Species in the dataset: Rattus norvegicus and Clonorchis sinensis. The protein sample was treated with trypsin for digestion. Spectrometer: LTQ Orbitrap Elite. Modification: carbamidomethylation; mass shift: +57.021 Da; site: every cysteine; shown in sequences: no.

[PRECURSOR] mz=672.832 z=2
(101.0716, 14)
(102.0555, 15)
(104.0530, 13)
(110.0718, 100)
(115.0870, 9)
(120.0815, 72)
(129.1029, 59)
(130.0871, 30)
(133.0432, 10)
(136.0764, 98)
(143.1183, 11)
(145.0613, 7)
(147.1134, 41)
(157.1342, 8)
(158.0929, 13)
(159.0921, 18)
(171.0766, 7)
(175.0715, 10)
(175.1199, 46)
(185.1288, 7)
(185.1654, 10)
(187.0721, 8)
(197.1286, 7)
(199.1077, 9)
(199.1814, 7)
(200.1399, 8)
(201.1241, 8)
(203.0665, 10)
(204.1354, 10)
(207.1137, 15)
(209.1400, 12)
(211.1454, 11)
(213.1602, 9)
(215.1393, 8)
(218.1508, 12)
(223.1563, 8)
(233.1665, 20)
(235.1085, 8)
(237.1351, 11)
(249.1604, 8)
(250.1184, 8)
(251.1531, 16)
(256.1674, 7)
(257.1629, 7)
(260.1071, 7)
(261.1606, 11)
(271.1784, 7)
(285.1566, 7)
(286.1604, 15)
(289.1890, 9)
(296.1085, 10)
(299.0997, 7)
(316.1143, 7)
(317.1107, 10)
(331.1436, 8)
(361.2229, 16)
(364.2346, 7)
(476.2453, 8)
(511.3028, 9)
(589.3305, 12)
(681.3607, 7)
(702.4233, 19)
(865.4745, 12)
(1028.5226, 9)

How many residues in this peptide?
11 residues.

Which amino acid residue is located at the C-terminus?
Arginine [R].

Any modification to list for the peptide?
Negative.

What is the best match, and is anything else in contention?
DSNYYLLDSVR (prob. 99%)

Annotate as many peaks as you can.
136.0764,Imm-Y
175.1199,y(1)
702.4233,y(6)
361.2229,y(3)
286.1604,y(5)-H2O²⁺
158.0929,y(1)-NH3
865.4745,y(7)
589.3305,y(5)
175.0715,a(2)
317.1107,b(3)
203.0665,b(2)
1028.5226,y(8)
476.2453,y(4)
299.0997,b(3)-H2O
257.1629,y(2)-NH3

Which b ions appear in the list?
b2 and b3.